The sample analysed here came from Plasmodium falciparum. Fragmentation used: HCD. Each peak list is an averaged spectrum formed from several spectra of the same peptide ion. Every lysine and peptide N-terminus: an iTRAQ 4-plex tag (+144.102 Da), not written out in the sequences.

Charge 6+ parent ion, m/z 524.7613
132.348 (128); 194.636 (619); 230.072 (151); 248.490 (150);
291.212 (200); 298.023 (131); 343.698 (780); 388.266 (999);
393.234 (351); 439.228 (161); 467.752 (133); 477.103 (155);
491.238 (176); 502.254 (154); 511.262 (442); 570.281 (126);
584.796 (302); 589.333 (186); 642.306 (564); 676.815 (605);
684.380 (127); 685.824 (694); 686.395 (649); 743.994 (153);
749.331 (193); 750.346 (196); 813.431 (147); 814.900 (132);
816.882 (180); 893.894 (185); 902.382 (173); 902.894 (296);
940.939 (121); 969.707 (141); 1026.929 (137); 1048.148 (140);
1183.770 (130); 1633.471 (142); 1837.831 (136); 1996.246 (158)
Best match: M[+15.9949]KPTDGSFDSFNDGVDNNLVPSNPK
Reliability: 0.99
Alternatives: none close
Modifications: oxidation on M1 | Elemental formula: C127[13C]9H211N34[15N]3O46S | Explained intensity: 73% | Cleavages seen: 12 of 24 | Order not shown by the fragments: M1-D5, F11-G14, V15-L19, S22-N23
Marked peaks: 291.212 = y1; 388.266 = y2; 194.636 = y2++; 589.333 = y4; 686.395 = y5; 343.698 = y5++; 393.234 = y6++; 439.228 = b5++; 467.752 = b6++; 511.262 = b7++; 584.796 = b8++; 642.306 = b9++; 685.824 = b10++; 902.382 = b14++; 502.254 = b7-H2O++; 676.815 = b10-H2O++; 750.346 = b11-H2O++; 893.894 = b14-NH3++; 230.072 = int(ND); 902.894 = b14++ isotope